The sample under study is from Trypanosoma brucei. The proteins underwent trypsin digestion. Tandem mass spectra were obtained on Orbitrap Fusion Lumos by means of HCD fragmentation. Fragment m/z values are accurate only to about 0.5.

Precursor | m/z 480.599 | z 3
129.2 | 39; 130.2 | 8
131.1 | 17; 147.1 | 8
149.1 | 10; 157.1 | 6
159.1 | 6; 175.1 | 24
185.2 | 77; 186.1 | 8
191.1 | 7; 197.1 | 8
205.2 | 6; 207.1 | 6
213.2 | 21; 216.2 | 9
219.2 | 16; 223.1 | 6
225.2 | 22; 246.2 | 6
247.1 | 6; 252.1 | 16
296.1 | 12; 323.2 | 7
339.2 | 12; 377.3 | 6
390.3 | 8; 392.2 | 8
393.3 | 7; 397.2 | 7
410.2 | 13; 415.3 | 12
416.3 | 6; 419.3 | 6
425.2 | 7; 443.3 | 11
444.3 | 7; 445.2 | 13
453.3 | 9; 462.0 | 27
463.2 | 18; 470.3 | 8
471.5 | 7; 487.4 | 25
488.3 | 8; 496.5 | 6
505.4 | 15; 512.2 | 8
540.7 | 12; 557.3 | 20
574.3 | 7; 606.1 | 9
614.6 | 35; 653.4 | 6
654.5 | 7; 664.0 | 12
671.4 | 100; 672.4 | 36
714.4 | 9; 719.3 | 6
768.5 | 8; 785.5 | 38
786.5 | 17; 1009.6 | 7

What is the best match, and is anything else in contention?
IVFASHNPSPSKR
Probability correct: 0.99

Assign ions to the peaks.
y1-H2O at 157.1 | y1 at 175.1 | a2 at 185.2 | b2 at 213.2 | b4²⁺ at 216.2 | y3 at 390.3 | y11³⁺ at 410.2 | y12³⁺ at 443.3 | y8²⁺ at 462.0 | y4-NH3 at 470.3 | y4 at 487.4 | y4 13C at 488.3 | y9²⁺ at 505.4 | y10²⁺ at 540.7 | y5-NH3 at 557.3 | y5 at 574.3 | y11²⁺ at 614.6 | y6-H2O at 653.4 | y12²⁺ at 664.0 | y6 at 671.4 | y6 13C at 672.4 | y7 at 785.5 | y7 13C at 786.5 | y9 at 1009.6

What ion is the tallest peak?
You are looking at y6 at m/z 671.4, which corresponds to the last 6 residues (PSPSKR), charge 1+.

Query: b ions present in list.
b2 and b4.

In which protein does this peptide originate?
3-hydroxyacyl-CoA dehydrogenase C-terminal domain-containing protein (Tb10.70.3190, Q38BJ2), residues 252 to 264.